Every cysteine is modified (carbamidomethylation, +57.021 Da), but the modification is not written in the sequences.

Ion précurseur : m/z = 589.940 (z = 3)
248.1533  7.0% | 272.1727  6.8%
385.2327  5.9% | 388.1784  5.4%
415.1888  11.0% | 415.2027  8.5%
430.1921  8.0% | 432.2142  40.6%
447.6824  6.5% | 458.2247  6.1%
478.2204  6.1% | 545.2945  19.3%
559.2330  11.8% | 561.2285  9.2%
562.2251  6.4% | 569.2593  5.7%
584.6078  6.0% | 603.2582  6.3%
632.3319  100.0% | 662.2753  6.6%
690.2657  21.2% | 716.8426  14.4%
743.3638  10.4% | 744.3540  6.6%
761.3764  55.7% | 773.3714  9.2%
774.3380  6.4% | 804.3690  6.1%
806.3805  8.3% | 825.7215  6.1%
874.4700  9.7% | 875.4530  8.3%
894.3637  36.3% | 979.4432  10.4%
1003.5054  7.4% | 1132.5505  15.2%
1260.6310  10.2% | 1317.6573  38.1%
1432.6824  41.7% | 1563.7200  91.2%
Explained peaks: [(415.1888, "y3-17"), (430.1921, "internal DGKE"), (432.2142, "y3"), (447.6824, "b8(2+)"), (458.2247, "internal ESLQ"), (545.2945, "y4"), (603.2582, "b11-18(2+)"), (632.3319, "y5"), (716.8426, "y12(2+)"), (743.3638, "y6-18"), (744.3540, "y6-17"), (761.3764, "y6"), (773.3714, "y13-18(2+)"), (874.4700, "y7"), (894.3637, "b8"), (1003.5054, "y8"), (1132.5505, "y9"), (1260.6310, "y10"), (1317.6573, "y11"), (1432.6824, "y12"), (1563.7200, "y13")]
Call: GFMDGKEEIESLQER (prob. 99%)
Formula: C74H118N20O28S | Calculated mass: 1766.8145 Da | Matched intensity: 78% | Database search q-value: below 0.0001 | Neutral mass: 1766.798 Da

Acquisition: The enzyme used for digestion was trypsin.